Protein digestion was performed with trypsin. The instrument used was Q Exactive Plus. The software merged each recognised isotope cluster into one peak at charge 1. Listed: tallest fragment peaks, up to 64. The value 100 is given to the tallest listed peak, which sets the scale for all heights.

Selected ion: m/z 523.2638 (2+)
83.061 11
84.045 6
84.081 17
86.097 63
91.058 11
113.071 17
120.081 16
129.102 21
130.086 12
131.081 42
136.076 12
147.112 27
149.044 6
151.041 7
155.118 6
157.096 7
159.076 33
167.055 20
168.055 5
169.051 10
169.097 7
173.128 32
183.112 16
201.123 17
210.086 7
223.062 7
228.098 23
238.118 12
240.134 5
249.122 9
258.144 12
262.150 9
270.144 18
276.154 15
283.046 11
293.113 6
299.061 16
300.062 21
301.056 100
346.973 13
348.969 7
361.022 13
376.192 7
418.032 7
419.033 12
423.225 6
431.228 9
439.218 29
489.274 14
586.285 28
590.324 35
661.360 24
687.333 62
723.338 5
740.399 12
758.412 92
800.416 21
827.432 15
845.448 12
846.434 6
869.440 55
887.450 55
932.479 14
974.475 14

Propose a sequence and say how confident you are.
ASSLTFYEK - 0.99

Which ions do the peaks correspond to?
86.097 (imm L/I), 687.333 (y5), 869.440 (y7-H2O), 887.450 (y7), 131.081 (a2), 159.076 (b2), 173.128 (int. SL-CO), 439.218 (y3), 586.285 (y4), 147.112 (y1), 228.098 (b3-H2O), 800.416 (y6), 129.102 (y1-H2O), 201.123 (int. SL), 84.081 (imm K-NH3), 120.081 (imm F), 183.112 (int. SL-H2O), 276.154 (y2), 974.475 (y8), 130.086 (y1-NH3), 136.076 (imm Y), 258.144 (y2-H2O), 249.122 (int. TF), 84.045 (imm E-H2O), 293.113 (int. YE)

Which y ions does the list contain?
y1, y2, y3, y4, y5, y6, y7 and y8.

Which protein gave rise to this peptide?
Aminopeptidase N (BKM63_17695, A0A1J7CGN3), residues 360 to 368; the same sequence is also encoded elsewhere (other genes: 1).

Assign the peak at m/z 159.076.
Peak m/z 159.076 -> b2: the first 2 residues (AS), charge 1+.

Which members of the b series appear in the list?
b2.